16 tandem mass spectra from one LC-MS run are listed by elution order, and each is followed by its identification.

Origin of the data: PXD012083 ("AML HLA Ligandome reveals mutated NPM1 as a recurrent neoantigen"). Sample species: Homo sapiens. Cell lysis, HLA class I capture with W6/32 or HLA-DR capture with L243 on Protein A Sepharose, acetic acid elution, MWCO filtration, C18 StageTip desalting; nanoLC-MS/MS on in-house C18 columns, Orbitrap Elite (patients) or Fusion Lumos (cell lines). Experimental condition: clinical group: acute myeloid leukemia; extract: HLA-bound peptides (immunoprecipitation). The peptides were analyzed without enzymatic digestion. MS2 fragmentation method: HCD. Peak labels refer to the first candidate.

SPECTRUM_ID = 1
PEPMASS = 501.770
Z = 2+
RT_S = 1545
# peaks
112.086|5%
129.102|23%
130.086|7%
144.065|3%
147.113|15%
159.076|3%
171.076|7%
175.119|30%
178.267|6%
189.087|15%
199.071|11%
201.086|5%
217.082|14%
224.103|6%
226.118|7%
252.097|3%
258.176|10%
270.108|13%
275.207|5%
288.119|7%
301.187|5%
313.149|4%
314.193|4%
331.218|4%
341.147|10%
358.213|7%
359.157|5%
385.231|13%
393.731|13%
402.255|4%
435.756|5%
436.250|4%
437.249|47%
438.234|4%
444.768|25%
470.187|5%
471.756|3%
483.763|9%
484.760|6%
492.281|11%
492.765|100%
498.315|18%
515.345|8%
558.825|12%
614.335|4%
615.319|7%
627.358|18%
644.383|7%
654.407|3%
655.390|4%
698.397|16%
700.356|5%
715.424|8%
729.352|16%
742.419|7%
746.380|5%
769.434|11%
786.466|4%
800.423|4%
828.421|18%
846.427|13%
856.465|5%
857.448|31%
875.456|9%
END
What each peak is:
175.119 → y1
331.218 → y2
402.255 → y3
515.345 → y4
258.176 → y4++
644.383 → y5
715.424 → y6
358.213 → y6++
786.466 → y7
393.731 → y7++
437.249 → y8++
217.082 → b2
288.119 → b3
359.157 → b4
828.421 → b8
314.193 → y2-NH3
385.231 → y3-NH3
498.315 → y4-NH3
627.358 → y5-NH3
698.397 → y6-NH3
769.434 → y7-NH3
856.465 → y8-NH3
199.071 → b2-H2O
270.108 → b3-H2O
341.147 → b4-H2O
470.187 → b5-H2O
189.087 → a2
800.423 → a8
492.765 → precursor-H2O++
159.076 → internal-SA
201.086 → internal-AE
112.086 → imm. R-NH3
Assignment: ESAAELARR [almost certain, 99%]

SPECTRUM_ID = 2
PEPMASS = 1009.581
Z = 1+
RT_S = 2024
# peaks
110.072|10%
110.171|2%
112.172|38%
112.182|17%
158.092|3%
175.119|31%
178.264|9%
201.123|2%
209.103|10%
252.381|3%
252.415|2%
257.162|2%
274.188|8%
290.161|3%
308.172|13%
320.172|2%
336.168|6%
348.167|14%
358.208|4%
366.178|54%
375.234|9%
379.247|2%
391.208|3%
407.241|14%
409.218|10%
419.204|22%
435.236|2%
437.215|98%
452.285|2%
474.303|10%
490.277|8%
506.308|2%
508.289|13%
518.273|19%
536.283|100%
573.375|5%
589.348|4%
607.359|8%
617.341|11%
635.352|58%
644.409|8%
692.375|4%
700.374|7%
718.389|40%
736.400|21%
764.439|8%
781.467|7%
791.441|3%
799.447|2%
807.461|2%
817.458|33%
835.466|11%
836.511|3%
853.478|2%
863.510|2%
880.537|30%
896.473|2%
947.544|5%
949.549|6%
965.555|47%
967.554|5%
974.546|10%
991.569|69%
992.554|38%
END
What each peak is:
175.119 → y1
274.188 → y2
375.234 → y3
474.303 → y4
573.375 → y5
644.409 → y6
781.467 → y7
880.537 → y8
366.178 → b3
437.215 → b4
536.283 → b5
635.352 → b6
736.400 → b7
835.466 → b8
764.439 → y7-NH3
863.510 → y8-NH3
419.204 → b4-H2O
518.273 → b5-H2O
617.341 → b6-H2O
718.389 → b7-H2O
817.458 → b8-H2O
201.123 → a2
409.218 → a4
508.289 → a5
607.359 → a6
991.569 → precursor-H2O
992.554 → precursor-NH3
209.103 → internal-HA
308.172 → internal-VHA
407.241 → internal-VHAV
110.072 → imm. H
Assignment: EVHAVVTVR [almost certain, 99%]

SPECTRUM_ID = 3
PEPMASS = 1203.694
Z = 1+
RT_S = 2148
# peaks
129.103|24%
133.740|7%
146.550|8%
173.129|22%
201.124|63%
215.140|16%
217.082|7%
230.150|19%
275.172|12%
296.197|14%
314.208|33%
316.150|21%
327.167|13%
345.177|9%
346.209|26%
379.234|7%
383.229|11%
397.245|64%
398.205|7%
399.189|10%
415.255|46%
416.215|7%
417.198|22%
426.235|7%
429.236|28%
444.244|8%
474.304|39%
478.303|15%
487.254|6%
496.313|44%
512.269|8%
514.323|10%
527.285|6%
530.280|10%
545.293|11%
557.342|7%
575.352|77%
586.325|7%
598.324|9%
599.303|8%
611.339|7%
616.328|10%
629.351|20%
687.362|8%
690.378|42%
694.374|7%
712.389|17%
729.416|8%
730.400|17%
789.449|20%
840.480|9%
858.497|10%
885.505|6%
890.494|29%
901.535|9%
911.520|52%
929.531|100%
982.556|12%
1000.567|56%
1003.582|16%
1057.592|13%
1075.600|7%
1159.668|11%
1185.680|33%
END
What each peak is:
275.172 → y3
346.209 → y4
474.304 → y5
575.352 → y6
690.378 → y7
789.449 → y8
890.494 → y9
1003.582 → y10
201.124 → b2
314.208 → b3
415.255 → b4
514.323 → b5
629.351 → b6
730.400 → b7
858.497 → b8
929.531 → b9
1000.567 → b10
1057.592 → b11
129.103 → y1-H2O
557.342 → y6-H2O
611.339 → b6-H2O
712.389 → b7-H2O
840.480 → b8-H2O
911.520 → b9-H2O
982.556 → b10-H2O
173.129 → a2
901.535 → a9
1185.680 → precursor-H2O
215.140 → internal-IT
217.082 → internal-DT
230.150 → internal-TK
316.150 → internal-TVD
327.167 → internal-DTK-H2O
345.177 → internal-DTK
416.215 → internal-DTKA
417.198 → internal-TVDT
429.236 → internal-ITVD
444.244 → internal-VDTK
Assignment: TVITVDTKAAGK [almost certain, 99%]

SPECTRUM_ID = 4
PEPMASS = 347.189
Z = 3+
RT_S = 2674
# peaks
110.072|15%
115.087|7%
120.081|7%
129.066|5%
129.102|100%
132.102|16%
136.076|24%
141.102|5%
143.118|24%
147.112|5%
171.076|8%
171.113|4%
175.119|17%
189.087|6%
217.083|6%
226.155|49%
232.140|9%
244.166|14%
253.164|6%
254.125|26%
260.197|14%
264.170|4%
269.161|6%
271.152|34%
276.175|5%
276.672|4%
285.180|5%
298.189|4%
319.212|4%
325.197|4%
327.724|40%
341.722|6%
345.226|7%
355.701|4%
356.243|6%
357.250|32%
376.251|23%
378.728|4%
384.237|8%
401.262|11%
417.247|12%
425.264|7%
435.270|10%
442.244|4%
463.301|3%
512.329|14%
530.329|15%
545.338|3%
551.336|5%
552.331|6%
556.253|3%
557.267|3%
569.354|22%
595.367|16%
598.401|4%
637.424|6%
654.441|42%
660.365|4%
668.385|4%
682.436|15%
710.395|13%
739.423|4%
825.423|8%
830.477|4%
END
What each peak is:
132.102 → y1
269.161 → y2
425.264 → y3
595.367 → y5
298.189 → y5++
710.395 → y6
355.701 → y6++
825.423 → y7
110.072 → imm. H
Assignment: ITDDGIRHL [highly likely, 90%]
Probably co-isolated: NRIKGIPKL, 3+, precursor 346.90. Ions: y2 260.197, b2 271.152, y3 357.250, b3 384.237, b4 512.329, b5 569.354, b6 682.436

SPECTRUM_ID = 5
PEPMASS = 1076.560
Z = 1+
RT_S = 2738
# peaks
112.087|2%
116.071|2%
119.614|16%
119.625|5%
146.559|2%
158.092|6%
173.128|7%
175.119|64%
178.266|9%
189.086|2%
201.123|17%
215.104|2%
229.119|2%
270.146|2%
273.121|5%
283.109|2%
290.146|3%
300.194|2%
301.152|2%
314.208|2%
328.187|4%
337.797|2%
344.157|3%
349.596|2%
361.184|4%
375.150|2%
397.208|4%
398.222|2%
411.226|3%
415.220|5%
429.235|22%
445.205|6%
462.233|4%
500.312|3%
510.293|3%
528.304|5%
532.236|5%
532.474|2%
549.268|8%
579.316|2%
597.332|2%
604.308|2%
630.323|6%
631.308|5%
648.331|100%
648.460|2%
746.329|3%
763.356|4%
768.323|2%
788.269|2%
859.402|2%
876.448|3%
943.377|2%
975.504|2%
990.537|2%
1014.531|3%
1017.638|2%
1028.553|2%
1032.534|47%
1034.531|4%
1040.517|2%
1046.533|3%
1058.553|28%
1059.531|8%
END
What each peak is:
175.119 → y1
290.146 → y2
361.184 → y3
462.233 → y4
549.268 → y5
648.331 → y6
763.356 → y7
876.448 → y8
975.504 → y9
201.123 → b2
314.208 → b3
429.235 → b4
528.304 → b5
532.236 → y5-NH3
630.323 → y6-H2O
631.308 → y6-NH3
746.329 → y7-NH3
510.293 → b5-H2O
597.332 → b6-H2O
173.128 → a2
500.312 → a5
1058.553 → precursor-H2O
1059.531 → precursor-NH3
189.086 → internal-ST
215.104 → internal-DV
229.119 → internal-ID
328.187 → internal-VID
375.150 → internal-STAD
415.220 → internal-IDVS
112.087 → imm. R-NH3
Assignment: TVIDVSTADR [almost certain, 99%]

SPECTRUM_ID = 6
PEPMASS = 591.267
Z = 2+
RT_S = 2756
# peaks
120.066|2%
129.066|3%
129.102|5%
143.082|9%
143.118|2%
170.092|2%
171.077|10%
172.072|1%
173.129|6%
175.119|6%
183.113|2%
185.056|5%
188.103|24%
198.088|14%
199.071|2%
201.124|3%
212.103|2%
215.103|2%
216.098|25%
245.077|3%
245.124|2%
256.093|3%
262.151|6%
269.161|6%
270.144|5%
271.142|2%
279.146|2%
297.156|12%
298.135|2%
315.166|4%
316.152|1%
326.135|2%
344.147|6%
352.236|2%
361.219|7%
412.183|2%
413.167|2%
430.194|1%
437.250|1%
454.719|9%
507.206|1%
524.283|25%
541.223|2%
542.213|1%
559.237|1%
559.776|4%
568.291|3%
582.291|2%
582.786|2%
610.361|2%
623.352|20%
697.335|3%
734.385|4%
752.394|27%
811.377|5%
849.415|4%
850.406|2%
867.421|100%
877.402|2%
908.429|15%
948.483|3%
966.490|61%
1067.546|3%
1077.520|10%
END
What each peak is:
175.119 → y1
437.250 → y3
568.291 → y4
697.335 → y5
811.377 → y6
908.429 → y7
454.719 → y7++
185.056 → b2-H2O
256.093 → b3-H2O
Assignment: DSAPNEMVYR [highly likely, 90%]
Probably co-isolated: NTVDEVYVSR, 2+, precursor 591.29. Ions: b2 216.098, y2 262.151, b3 315.166, y3 361.219, b4 430.194, y4 524.283, b5 559.237, y5 623.352, y6 752.394, y7 867.421, y8 966.490

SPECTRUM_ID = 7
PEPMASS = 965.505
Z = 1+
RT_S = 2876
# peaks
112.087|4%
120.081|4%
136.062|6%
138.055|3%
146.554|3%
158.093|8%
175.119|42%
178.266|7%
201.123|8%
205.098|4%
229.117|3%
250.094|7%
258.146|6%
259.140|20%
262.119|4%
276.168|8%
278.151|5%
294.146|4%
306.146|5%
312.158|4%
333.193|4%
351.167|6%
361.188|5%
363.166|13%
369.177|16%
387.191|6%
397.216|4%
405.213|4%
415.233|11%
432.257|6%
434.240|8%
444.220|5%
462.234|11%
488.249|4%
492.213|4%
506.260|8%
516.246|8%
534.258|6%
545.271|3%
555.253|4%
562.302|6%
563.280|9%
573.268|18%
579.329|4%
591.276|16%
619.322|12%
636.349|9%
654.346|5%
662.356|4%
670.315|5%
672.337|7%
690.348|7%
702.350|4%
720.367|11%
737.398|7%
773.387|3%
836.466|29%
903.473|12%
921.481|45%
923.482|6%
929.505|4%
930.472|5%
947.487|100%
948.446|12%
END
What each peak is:
175.119 → y1
432.257 → y3
579.329 → y4
737.398 → y6
836.466 → y7
229.117 → b2
387.191 → b4
534.258 → b5
662.356 → b6
562.302 → y4-NH3
720.367 → y6-NH3
369.177 → b4-H2O
516.246 → b5-H2O
773.387 → b7-H2O
201.123 → a2
258.146 → a3
506.260 → a5
947.487 → precursor-H2O
306.146 → internal-GTF
405.213 → internal-FKE
434.240 → internal-GTFK
112.087 → imm. R-NH3
120.081 → imm. F
Assignment: EVGTFKER [highly likely, 85%]; alternatively EVTGFKER [less likely, 15%]

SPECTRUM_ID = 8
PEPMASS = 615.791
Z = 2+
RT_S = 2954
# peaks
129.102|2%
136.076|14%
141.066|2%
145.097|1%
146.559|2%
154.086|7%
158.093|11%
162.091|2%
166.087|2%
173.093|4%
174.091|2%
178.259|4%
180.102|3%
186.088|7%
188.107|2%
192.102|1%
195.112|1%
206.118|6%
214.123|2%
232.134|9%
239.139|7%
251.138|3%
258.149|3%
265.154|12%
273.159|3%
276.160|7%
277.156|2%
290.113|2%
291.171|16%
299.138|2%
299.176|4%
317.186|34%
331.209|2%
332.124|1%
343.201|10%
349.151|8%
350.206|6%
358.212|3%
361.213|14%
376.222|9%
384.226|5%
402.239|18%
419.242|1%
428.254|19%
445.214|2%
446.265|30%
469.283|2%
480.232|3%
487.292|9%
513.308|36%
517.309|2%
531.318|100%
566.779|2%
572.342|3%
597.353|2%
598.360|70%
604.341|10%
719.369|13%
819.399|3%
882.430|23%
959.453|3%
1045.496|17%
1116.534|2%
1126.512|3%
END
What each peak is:
331.209 → y3
517.309 → y5
604.341 → y6
719.369 → y7
882.430 → y8
1045.496 → y9
1116.534 → y10
186.088 → b2
349.151 → b3
332.124 → b3-NH3
158.093 → a2
136.076 → imm. Y
Assignment: NAYYDSSVVGR [almost certain, 99%]

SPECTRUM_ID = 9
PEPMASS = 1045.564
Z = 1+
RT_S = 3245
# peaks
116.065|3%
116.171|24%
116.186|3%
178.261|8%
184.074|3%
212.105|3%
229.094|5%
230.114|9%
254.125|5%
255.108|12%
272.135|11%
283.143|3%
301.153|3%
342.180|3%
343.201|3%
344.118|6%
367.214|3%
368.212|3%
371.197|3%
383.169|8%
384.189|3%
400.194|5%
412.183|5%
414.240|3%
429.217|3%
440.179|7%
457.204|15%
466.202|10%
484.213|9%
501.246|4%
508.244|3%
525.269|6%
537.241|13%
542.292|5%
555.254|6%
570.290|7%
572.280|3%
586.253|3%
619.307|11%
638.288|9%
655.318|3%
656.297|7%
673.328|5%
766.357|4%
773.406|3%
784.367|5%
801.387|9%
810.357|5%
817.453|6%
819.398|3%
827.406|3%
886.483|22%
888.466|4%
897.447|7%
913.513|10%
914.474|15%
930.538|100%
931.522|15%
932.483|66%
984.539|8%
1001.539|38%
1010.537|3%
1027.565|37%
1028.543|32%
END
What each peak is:
930.538 → y8
272.135 → b2
400.194 → b3
501.246 → b4
572.280 → b5
673.328 → b6
801.387 → b7
914.474 → b8
913.513 → y8-NH3
484.213 → b4-NH3
555.254 → b5-NH3
655.318 → b6-H2O
656.297 → b6-NH3
784.367 → b7-NH3
897.447 → b8-NH3
1027.565 → precursor-H2O
1028.543 → precursor-NH3
212.105 → internal-QT-H2O
230.114 → internal-QT
283.143 → internal-QTA-H2O
301.153 → internal-QTA
343.201 → internal-TQL
Assignment: DRQTATQLL [almost certain, 99%]

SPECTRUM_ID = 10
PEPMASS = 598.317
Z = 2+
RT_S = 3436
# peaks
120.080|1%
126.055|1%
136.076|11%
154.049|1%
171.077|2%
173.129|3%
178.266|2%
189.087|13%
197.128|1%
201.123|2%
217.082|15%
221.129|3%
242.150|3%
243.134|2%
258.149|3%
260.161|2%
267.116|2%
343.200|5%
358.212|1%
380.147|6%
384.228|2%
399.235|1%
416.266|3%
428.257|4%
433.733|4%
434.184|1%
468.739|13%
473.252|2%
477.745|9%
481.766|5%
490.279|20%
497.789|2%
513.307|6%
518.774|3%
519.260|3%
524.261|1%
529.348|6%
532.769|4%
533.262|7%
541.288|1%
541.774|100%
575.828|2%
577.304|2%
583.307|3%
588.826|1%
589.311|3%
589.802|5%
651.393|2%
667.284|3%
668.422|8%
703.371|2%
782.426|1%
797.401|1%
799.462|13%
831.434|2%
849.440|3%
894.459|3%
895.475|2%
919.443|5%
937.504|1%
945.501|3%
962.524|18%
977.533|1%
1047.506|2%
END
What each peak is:
260.161 → y2
416.266 → y3
529.348 → y4
490.279 → y7++
217.082 → b2
380.147 → b3
667.284 → b5
468.739 → b7++
532.769 → b8++
242.150 → y2-H2O
243.134 → y2-NH3
399.235 → y3-NH3
668.422 → y5-NH3
799.462 → y6-NH3
962.524 → y7-NH3
481.766 → y7-NH3++
919.443 → b7-NH3
1047.506 → b8-NH3
524.261 → b8-NH3++
189.087 → a2
589.311 → precursor-H2O++
589.802 → precursor-NH3++
136.076 → imm. Y
Assignment: SEYMRLRQL [almost certain, 99%]

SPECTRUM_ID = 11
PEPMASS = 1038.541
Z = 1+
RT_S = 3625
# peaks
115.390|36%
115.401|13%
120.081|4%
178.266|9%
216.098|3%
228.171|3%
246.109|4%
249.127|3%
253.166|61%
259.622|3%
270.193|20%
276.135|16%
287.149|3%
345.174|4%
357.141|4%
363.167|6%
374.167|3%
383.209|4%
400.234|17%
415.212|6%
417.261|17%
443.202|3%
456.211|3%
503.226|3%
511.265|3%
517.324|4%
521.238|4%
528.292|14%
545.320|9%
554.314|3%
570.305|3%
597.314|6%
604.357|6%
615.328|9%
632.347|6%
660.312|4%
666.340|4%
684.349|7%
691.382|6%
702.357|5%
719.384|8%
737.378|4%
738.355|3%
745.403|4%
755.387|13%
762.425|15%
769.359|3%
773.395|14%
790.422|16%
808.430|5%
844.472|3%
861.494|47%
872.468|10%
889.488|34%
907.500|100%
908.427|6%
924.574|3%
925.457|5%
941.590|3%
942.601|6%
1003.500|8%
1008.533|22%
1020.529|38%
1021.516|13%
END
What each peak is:
249.127 → y2
769.359 → y7
925.457 → y8
270.193 → b2
417.261 → b3
545.320 → b4
632.347 → b5
719.384 → b6
790.422 → b7
889.488 → b8
908.427 → y8-NH3
528.292 → b4-NH3
615.328 → b5-NH3
702.357 → b6-NH3
773.395 → b7-NH3
872.468 → b8-NH3
517.324 → a4
604.357 → a5
762.425 → a7
861.494 → a8
1020.529 → precursor-H2O
1021.516 → precursor-NH3
246.109 → internal-SSA
345.174 → internal-SSAV
363.167 → internal-FQS
374.167 → internal-QSSA
120.081 → imm. F
Assignment: LRFQSSAVM [almost certain, 99%]

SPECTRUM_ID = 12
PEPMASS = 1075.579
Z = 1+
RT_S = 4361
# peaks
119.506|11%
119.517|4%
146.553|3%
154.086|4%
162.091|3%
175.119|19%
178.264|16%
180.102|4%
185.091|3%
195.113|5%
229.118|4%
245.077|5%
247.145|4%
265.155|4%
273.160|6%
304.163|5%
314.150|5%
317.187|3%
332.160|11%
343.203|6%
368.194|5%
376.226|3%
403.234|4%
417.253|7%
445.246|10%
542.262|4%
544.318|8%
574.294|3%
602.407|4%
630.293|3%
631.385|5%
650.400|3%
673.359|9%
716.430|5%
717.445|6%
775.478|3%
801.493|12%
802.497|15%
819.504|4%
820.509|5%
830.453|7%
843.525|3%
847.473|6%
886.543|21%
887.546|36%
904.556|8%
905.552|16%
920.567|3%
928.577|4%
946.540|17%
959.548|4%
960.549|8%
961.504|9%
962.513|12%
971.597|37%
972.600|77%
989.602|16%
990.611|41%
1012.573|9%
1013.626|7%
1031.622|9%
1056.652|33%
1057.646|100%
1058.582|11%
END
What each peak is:
175.119 → y1
304.163 → y2
403.234 → y3
847.473 → y7
946.540 → y8
229.118 → b2
673.359 → b6
830.453 → y7-NH3
542.262 → b5-H2O
Assignment: EVPSFLVER [highly likely, 90%]

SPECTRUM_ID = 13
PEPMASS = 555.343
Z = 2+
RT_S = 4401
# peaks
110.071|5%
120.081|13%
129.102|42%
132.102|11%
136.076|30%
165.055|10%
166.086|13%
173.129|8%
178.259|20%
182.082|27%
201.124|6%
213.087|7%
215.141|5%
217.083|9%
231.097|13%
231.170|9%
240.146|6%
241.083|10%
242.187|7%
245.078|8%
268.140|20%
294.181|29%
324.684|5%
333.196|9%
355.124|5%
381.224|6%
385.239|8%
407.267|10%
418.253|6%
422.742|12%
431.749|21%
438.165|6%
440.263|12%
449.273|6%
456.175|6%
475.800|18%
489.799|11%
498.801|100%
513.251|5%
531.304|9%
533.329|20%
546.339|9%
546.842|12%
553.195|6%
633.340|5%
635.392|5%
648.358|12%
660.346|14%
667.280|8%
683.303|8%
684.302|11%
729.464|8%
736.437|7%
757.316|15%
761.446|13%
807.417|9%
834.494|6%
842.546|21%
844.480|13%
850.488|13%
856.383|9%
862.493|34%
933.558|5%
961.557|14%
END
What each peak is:
132.102 → y1
231.170 → y2
729.464 → y6
842.546 → y7
268.140 → b2
381.224 → b3
333.196 → b5++
440.263 → b7++
489.799 → b8++
648.358 → b5-NH3
324.684 → b5-NH3++
761.446 → b6-NH3
862.493 → b7-NH3
431.749 → b7-NH3++
961.557 → b8-NH3
240.146 → a2
546.339 → precursor-H2O++
546.842 → precursor-H2O++ M+1
Assignment: (-17.03)-QRLQRLTVL [almost certain, 99%]

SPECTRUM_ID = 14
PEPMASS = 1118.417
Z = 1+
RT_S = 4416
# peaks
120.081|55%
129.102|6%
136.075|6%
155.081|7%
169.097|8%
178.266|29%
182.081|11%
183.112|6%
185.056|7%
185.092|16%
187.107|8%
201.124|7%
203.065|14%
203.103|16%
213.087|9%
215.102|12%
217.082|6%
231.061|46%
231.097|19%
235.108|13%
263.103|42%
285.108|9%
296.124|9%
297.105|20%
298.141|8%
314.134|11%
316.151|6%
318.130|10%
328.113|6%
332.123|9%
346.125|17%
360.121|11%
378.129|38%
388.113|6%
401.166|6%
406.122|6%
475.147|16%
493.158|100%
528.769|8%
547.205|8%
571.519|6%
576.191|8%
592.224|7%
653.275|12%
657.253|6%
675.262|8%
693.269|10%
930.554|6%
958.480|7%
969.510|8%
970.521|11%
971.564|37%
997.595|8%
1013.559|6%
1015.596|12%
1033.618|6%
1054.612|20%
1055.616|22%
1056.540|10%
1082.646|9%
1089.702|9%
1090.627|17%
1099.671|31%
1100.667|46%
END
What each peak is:
182.081 → y1
297.105 → y2
231.061 → b2
378.129 → b3
493.158 → b4
592.224 → b5
693.269 → b6
475.147 → b4-H2O
675.262 → b6-H2O
203.065 → a2
298.141 → internal-DVT-H2O
316.151 → internal-DVT
328.113 → internal-TED-H2O
346.125 → internal-TED
120.081 → imm. F
136.075 → imm. Y
Assignment: DDFDVTEDY [almost certain, 99%]

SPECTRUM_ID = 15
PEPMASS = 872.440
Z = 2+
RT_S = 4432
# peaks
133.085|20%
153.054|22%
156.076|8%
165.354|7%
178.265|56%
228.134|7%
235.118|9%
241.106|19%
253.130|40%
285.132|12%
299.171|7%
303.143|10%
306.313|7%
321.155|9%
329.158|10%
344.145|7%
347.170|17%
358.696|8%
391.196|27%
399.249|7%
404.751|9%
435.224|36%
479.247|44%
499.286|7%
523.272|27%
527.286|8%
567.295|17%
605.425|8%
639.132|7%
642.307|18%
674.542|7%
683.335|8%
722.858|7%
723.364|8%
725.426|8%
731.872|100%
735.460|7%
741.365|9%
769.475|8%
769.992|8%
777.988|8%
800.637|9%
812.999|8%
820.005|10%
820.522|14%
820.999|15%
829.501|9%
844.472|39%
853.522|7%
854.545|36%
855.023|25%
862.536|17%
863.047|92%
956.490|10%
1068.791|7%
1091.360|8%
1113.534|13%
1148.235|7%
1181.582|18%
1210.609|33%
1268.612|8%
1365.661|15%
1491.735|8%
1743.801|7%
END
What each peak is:
156.076 → y1
253.130 → y2
956.490 → y8
1181.582 → y11
1268.612 → y12
1365.661 → y13
683.335 → y13++
731.872 → y14++
1491.735 → b15
235.118 → y2-H2O
722.858 → y14-H2O++
723.364 → y14-NH3++
Assignment: (-17.03)-QGIPPSGPAGELKFEPH [highly likely, 90%]

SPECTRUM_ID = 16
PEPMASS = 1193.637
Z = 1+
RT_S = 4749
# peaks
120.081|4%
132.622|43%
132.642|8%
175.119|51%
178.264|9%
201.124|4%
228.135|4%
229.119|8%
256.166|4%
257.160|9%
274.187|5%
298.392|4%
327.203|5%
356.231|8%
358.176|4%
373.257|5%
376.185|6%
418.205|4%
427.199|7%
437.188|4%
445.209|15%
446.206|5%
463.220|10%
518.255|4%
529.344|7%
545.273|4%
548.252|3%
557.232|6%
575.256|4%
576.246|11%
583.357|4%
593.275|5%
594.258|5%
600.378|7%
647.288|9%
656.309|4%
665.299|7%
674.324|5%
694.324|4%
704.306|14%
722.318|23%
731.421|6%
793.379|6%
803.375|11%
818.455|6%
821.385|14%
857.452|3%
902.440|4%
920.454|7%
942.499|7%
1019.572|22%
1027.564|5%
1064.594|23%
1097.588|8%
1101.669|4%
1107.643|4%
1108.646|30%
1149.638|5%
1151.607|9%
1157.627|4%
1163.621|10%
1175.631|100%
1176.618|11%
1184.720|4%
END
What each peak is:
175.119 → y1
274.187 → y2
373.257 → y3
529.344 → y5
600.378 → y6
731.421 → y7
818.455 → y8
1064.594 → y10
229.119 → b2
376.185 → b3
463.220 → b4
594.258 → b5
665.299 → b6
722.318 → b7
821.385 → b8
920.454 → b9
583.357 → y6-NH3
576.246 → b5-H2O
647.288 → b6-H2O
704.306 → b7-H2O
803.375 → b8-H2O
902.440 → b9-H2O
201.124 → a2
694.324 → a7
1175.631 → precursor-H2O
1176.618 → precursor-NH3
228.135 → internal-AGV
256.166 → internal-GVV
327.203 → internal-AGVV
437.188 → internal-FSMA
120.081 → imm. F
Assignment: EVFSMAGVVVR [almost certain, 99%]